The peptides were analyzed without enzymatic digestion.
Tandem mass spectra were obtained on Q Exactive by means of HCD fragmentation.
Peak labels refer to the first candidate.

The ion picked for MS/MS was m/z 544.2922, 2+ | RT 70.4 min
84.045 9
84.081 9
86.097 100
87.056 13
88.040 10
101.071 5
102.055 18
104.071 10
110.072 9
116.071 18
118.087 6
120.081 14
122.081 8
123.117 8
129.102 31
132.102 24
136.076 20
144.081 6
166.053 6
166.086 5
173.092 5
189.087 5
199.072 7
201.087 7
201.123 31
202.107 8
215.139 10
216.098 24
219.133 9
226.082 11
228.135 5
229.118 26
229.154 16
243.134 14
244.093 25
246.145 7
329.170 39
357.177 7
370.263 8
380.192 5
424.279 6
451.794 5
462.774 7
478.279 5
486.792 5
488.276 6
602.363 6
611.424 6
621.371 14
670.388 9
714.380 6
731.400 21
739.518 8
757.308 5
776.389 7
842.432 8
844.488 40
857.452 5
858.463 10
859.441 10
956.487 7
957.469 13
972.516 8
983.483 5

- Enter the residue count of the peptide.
  9 residues in total.

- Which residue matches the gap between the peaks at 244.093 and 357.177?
  The distance between the peaks is 113.084, which fits the residue mass of leucine or isoleucine (L/I), 113.084.

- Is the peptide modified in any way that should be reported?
  No reportable modification.

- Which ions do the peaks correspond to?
  y1 132.102, y2 246.145, y5 602.363, y6 731.400, y7 844.488, b2 244.093, b3 357.177, b7 842.432, b8 956.487, y2-H2O 228.135, y2-NH3 229.118, y6-NH3 714.380, b2-H2O 226.082, a1 87.056, a2 216.098, imm. E-H2O 84.045, imm. L/I 86.097, imm. E 102.055

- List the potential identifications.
  NELERLSNL
Est. probability: 99%
Lower-ranked matches: nothing close

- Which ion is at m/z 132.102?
  The peak at m/z 132.102 is assigned to y1, which represents the last residue (L), charge 1+.